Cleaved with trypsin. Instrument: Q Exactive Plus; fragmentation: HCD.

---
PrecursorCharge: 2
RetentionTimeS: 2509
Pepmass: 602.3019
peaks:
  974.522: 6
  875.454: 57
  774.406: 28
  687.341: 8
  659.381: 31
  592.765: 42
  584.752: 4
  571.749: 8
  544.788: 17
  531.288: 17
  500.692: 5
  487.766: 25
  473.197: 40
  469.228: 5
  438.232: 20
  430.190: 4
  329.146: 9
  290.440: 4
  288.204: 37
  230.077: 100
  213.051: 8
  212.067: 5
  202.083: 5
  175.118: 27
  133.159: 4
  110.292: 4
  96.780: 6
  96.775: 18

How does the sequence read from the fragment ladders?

Precursor neutral mass is 1202.589 Da (m/z 602.3019, charge state 2+).

From a start of water plus a proton (19.018), the y ions read from the C-terminal end:
y1 175.118: +156.100 = R
y2 288.204: +113.086 = L/I
y4 531.288: +243.084 = possibly D + Q, or E + N, or G + W (order not shown)
y5 659.381: +128.093 = K
y6 774.406: +115.025 = D
y7 875.454: +101.048 = T
y8 974.522: +99.068 = V
What remains between the final y ion and the whole peptide (MH+)? 229.07 = possibly D + N (order not shown)

b ions, from the N-terminus, starting at a proton (1.007):
b2 230.077: +229.070 = possibly D + N (order not shown)
b3 329.146: +99.069 = V
b4 430.190: +101.044 = T

Partial sequence: [gap 229.070]VTDK[gap 243.084]LR. L = Leu or Ile.

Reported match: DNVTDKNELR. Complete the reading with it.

229.070: DN, 229.070 by calculation
243.084: NE, 243.086 by calculation
Its calculated mass is 1202.589 Da, and the precursor gives 1202.589.

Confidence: 99%
Fragment assignments: 175.118 y1, 202.083 a2, 212.067 b2-H2O, 213.051 b2-NH3, 230.077 b2, 288.204 y2, 329.146 b3, 430.190 b4, 438.232 y7 2+, 487.766 y8 2+, 531.288 y4, 544.788 y9 2+, 659.381 y5, 774.406 y6, 875.454 y7, 974.522 y8